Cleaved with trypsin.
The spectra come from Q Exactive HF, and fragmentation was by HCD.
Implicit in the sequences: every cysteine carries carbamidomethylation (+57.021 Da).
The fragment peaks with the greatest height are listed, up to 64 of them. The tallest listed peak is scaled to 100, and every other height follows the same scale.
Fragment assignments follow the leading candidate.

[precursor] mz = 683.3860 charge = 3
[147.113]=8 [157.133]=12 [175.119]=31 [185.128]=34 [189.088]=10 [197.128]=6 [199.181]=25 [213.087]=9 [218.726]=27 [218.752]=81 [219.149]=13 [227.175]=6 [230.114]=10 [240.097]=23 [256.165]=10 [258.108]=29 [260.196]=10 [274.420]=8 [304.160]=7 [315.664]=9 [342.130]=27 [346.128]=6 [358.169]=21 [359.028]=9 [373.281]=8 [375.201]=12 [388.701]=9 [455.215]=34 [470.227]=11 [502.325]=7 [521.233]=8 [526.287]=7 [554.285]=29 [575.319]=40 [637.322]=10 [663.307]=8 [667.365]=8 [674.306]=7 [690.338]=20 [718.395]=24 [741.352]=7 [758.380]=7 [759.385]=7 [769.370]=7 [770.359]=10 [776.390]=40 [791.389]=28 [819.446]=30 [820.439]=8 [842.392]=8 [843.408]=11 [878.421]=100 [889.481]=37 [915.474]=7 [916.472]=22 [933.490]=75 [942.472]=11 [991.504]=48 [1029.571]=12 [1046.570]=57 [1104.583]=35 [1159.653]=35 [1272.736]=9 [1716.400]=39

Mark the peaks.
147.113 y(1) | 157.133 a(2) | 185.128 b(2) | 256.165 b(3) | 260.196 y(2) | 358.169 internal TQQ | 373.281 y(3) | 502.325 y(4) | 521.233 internal YTQQ | 718.395 y(6) | 758.380 b(7)-H2O | 776.390 b(7) | 819.446 y(7) | 889.481 b(8) | 915.474 y(8)-H2O | 916.472 y(8)-NH3 | 933.490 y(8) | 1046.570 y(9) | 1159.653 y(10) | 1272.736 y(11)

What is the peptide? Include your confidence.
IAAYTQQIIINTSEELLK
Est. probability: 0.90

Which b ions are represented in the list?
b2, b3, b7 and b8.

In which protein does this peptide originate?
Ryanodine receptor (RyR, Q24498), residues 3444 to 3461.